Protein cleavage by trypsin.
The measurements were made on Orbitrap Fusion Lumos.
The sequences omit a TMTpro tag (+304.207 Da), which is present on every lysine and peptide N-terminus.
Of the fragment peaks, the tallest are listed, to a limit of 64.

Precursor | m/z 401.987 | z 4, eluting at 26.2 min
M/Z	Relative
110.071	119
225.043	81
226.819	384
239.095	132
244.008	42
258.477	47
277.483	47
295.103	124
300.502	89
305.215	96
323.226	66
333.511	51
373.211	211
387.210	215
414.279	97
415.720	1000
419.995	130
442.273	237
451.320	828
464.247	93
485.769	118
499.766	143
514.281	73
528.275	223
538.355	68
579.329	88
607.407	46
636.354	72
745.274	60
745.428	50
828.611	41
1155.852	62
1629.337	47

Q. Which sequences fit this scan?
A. HHGHGPAGVK
Est. probability: 0.99

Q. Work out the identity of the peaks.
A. y1 at 451.320, y3 at 607.407, b1 at 442.273, b2 at 579.329, b3 at 636.354, b4++ at 387.210, b4+++ at 258.477, b5++ at 415.720, b5+++ at 277.483, b6++ at 464.247, b7++ at 499.766, b7+++ at 333.511, b8++ at 528.275, a1 at 414.279, imm(H) at 110.071, whole tag at 305.215

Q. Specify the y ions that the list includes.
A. y1 and y3.

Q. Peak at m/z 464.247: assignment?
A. m/z 464.247 is b6++: the first 6 residues (HHGHGP), charge 2+.

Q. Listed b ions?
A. b1, b2, b3, b4, b5, b6, b7 and b8.